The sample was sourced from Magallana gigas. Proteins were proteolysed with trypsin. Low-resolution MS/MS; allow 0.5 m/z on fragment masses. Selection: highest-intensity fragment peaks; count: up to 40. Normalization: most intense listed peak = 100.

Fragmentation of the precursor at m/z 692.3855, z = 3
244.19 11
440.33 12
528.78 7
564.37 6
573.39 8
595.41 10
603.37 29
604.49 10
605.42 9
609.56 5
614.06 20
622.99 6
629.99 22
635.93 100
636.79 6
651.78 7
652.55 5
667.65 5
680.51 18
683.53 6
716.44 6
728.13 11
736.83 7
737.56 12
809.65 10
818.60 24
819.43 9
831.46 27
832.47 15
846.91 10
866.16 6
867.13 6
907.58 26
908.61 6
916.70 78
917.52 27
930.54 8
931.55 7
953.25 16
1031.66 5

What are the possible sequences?
GIPIKDGSYLTVDLYPVPK (almost certain, 99%)

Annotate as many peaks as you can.
  244.19 y2
  440.33 y4
  603.37 y5
  604.49 y5 isotope
  614.06 b12-H2O++
  622.99 b12++
  635.93 y17+++
  680.51 b13++
  716.44 y6
  728.13 b14-H2O++
  736.83 b14++
  809.65 b15-H2O++
  818.60 b15++
  831.46 y7
  832.47 y7 isotope
  907.58 b17-H2O++
  916.70 b17++
  930.54 y8
  931.55 b9
  953.25 y17++
  1031.66 y9

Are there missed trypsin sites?
missed=1; after K5.